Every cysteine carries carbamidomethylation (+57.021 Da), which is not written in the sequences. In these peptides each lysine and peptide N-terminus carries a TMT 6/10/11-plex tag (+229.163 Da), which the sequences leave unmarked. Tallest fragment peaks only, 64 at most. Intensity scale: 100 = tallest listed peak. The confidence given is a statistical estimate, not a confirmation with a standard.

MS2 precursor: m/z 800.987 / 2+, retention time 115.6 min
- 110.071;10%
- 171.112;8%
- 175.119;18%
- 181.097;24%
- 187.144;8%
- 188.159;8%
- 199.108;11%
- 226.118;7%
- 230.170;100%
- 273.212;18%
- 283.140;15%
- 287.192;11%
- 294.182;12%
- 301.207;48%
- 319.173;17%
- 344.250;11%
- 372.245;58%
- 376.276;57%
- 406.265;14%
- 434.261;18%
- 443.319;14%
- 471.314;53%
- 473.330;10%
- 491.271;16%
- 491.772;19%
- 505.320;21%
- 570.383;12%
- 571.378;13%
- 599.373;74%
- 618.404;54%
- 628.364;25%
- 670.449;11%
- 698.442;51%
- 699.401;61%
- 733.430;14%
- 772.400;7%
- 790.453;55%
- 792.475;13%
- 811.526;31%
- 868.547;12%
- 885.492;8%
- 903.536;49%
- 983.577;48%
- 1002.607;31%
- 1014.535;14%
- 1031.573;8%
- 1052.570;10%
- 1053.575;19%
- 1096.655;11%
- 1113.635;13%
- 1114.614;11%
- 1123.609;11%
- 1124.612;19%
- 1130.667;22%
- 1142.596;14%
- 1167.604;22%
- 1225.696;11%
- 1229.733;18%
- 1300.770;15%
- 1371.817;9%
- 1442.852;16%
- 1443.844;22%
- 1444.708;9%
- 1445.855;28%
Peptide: AAVQVLGDIEK
Assignment confidence: very strong, 99%
Lower-ranked matches: none in contention
Molecular formula: C66[13C]8H127N15[15N]2O21
Intensity explained: 63%
Backbone bonds with an ion: 10 of 10
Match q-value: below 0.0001
Organism: Felis catus
Order not shown by the fragments: none
Interpreted peaks:
- 110.071;10% ?
- 171.112;8% internal-AV
- 175.119;18% ?
- 181.097;24% ?
- 187.144;8% ?
- 188.159;8% ?
- 199.108;11% ?
- 226.118;7% ?
- 230.170;100% cleaved tag
- 273.212;18% a1
- 283.140;15% ?
- 287.192;11% ?
- 294.182;12% ?
- 301.207;48% b1
- 319.173;17% ?
- 344.250;11% a2
- 372.245;58% b2
- 376.276;57% y1
- 406.265;14% ?
- 434.261;18% ?
- 443.319;14% a3
- 471.314;53% b3
- 473.330;10% ?
- 491.271;16% ?
- 491.772;19% ?
- 505.320;21% y2
- 570.383;12% ?
- 571.378;13% a4
- 599.373;74% b4
- 618.404;54% y3
- 628.364;25% ?
- 670.449;11% a5
- 698.442;51% b5
- 699.401;61% ?
- 733.430;14% y4
- 772.400;7% ?
- 790.453;55% y5
- 792.475;13% prec-NH3^2
- 811.526;31% b6
- 868.547;12% b7
- 885.492;8% ?
- 903.536;49% y6
- 983.577;48% b8
- 1002.607;31% y7
- 1014.535;14% ?
- 1031.573;8% ?
- 1052.570;10% ?
- 1053.575;19% ?
- 1096.655;11% b9
- 1113.635;13% y8-NH3
- 1114.614;11% ?
- 1123.609;11% ?
- 1124.612;19% ?
- 1130.667;22% y8
- 1142.596;14% ?
- 1167.604;22% ?
- 1225.696;11% b10
- 1229.733;18% y9
- 1300.770;15% y10
- 1371.817;9% ?
- 1442.852;16% ?
- 1443.844;22% ?
- 1444.708;9% ?
- 1445.855;28% ?

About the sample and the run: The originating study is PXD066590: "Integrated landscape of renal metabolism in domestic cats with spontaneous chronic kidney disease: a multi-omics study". The analysed material came from Felis catus. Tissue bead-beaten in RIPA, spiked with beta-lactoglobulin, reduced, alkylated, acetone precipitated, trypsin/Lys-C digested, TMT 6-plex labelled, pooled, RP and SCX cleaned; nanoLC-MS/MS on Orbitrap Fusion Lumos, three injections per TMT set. The sample was digested using trypsin. Instrument: Orbitrap Fusion Lumos.